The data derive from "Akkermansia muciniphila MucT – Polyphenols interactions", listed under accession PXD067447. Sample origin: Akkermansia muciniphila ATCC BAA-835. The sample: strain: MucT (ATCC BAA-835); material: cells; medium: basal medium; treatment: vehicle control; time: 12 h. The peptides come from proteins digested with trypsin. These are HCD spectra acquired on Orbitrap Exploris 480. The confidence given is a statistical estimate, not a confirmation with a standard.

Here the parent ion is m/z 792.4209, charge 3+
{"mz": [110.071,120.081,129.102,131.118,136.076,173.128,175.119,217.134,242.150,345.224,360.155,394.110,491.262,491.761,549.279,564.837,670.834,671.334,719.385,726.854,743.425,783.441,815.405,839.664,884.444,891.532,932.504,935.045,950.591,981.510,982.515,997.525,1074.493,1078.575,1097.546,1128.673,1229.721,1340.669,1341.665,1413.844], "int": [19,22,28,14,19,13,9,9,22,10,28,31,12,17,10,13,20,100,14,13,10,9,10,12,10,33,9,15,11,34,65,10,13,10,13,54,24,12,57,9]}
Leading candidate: MDM(ox)ISPSIAALTPSLTLKVTNR (50%) / M(ox)DMISPSIAALTPSLTLKVTNR (40%)
These differ only in where the modification sits.
Protein's organism: Akkermansia muciniphila; Precursor neutral mass: 2374.241 Da
Assigned peaks (first sequence):
y1	175.119
b3	394.110
y10^2	564.837
y17^2	891.532
y18^2	935.045
y10	1128.673
y11	1229.721
y13	1413.844